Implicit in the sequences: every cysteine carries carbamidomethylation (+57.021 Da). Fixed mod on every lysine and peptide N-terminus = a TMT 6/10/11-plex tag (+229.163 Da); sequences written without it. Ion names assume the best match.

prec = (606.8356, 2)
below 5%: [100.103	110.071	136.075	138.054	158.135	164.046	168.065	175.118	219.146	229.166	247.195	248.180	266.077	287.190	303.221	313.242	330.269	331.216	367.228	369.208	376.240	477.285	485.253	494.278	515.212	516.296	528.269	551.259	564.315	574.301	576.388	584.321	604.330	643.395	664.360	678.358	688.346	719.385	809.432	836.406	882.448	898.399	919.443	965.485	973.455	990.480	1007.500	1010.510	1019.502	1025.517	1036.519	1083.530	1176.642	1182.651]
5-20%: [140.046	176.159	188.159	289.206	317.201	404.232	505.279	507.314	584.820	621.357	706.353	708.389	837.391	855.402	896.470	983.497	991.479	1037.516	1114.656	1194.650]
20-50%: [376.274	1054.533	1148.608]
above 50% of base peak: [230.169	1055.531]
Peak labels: {"y1 +K": 376.274, "y2 +M": 507.314, "y3 +N": 621.357, "y4 +S": 708.389, "y5 +T": 809.432, "y6 +S": 896.470, "b1 +S": 317.201, "b2 +S": 404.232, "b3 +T": 505.279, "b5 +SN": 706.353, "b6 +M": 837.391, "y3-NH3": 604.330, "b4-H2O": 574.301, "b5-H2O": 688.346, "a1": 289.206, "a2": 376.240, "a3": 477.285, "a5": 678.358, "cleaved tag": 230.169}
Rank 1: SSTSNMK, probability 99%
Modifications: only the fixed ones | Formula: C44[13C]8H91N11[15N]2O17S | Bonds covered: 6 of 6 | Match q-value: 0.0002 | Residues the ladder does not order: none

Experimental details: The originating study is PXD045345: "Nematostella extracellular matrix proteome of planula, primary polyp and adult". The sample was obtained from Nematostella vectensis. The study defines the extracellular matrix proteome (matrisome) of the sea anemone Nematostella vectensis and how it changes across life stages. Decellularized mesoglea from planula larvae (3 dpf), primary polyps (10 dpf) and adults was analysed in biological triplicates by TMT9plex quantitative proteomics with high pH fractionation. Protease used: trypsin. The experiment used Q Exactive as its mass spectrometer.